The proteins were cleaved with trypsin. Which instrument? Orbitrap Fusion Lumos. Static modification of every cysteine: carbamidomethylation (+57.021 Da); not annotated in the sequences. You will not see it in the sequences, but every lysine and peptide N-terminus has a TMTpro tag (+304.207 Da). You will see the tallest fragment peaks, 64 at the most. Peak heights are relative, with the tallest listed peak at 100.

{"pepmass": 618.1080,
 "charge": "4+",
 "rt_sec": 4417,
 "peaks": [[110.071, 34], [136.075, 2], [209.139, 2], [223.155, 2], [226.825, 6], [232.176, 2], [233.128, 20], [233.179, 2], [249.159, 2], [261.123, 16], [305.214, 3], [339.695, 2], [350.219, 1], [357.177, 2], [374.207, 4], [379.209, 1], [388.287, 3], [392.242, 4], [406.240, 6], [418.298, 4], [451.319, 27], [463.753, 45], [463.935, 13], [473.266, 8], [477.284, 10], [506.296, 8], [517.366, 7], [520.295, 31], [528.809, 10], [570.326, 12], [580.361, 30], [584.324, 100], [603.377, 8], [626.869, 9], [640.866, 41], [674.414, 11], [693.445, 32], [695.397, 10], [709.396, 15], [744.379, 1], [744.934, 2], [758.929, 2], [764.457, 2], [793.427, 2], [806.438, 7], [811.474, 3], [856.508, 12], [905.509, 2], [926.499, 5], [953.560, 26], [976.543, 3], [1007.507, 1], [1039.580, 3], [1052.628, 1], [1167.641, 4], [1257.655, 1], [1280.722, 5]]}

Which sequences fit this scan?
IGQAHDIQIHVPYLEK, confident

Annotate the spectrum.
y1 +K = 451.319; y2 +E = 580.361; y3 +L = 693.445; y4 +Y = 856.508; y5 +P = 953.560; y5++ = 477.284; y6 +V = 1052.628; b1 +I = 418.298; b3 +GQ = 603.377; b4 +A = 674.414; b5 +H = 811.474; b5++ = 406.240; b6 +D = 926.499; b6++ = 463.753; b7 +I = 1039.580; b7++ = 520.295; b8 +Q = 1167.641; b8++ = 584.324; b9 +I = 1280.722; b9++ = 640.866; b10++ +H = 709.396; b10+++ = 473.266; b11++ +V = 758.929; internal PY-CO = 233.128; internal PY = 261.123; internal IHV = 350.219; internal DIQ = 357.177; internal PYL = 374.207; internal QIH = 379.209; imm(H) = 110.071; imm(Y) = 136.075; intact tag = 305.214

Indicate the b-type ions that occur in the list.
b1, b3, b4, b5, b6, b7, b8, b9, b10 and b11.